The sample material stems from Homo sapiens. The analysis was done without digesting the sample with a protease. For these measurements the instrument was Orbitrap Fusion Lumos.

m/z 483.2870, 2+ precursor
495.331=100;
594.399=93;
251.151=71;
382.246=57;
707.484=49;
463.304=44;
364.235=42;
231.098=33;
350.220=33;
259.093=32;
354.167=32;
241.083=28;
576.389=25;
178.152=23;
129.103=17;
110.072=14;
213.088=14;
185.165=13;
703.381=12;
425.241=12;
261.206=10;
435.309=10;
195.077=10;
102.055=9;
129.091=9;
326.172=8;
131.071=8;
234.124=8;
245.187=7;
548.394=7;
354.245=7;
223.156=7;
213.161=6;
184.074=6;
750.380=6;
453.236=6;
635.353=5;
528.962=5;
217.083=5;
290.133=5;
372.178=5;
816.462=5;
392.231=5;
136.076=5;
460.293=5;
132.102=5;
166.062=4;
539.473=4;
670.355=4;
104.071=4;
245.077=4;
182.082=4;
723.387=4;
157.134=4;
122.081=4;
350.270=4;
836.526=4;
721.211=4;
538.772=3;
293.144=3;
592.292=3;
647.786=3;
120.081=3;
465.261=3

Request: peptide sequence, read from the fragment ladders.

In neutral form, the 2+ precursor at m/z 483.2870 has a mass of 964.559 Da.

y-ion ladder, read starting at the C-terminus, from H2O plus a proton (19.018):
y1 132.102: +113.084 = L/I
y2 245.187: +113.085 = L/I
y3 382.246: +137.059 = H
y4 495.331: +113.085 = L/I
y5 594.399: +99.068 = V
y6 707.484: +113.085 = L/I
y7 836.526: +129.042 = E
Difference between MH+ and the last y ion: 129.04 = E

b series, reading in from the N-terminus, initial value a proton (1.007):
b2 259.093: +258.086 = a mass that would fit E + E
b3 372.178: +113.085 = L/I

The assignment is EELVLHLL, and calculation gives its mass as 964.559 Da. Telling L from I takes more than these masses.

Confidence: 99%
Peak annotations: 132.10: y_1 +L; 245.19: y_2 +L; 382.25: y_3 +H; 495.33: y_4 +L; 594.40: y_5 +V; 707.48: y_6 +L; 354.25: y_6^2+; 836.53: y_7 +E; 259.09: b_2 +EE; 372.18: b_3 +L; 364.24: y_3-H2O; 241.08: b_2-H2O; 354.17: b_3-H2O; 453.24: b_4-H2O; 703.38: b_6-H2O; 816.46: b_7-H2O; 102.06: a_1; 231.10: a_2; 185.17: LV-CO internal; 213.16: LV internal; 223.16: LH-CO internal; 251.15: LH internal; 350.22: VLH internal; 463.30: LVLH internal; 110.07: Imm-H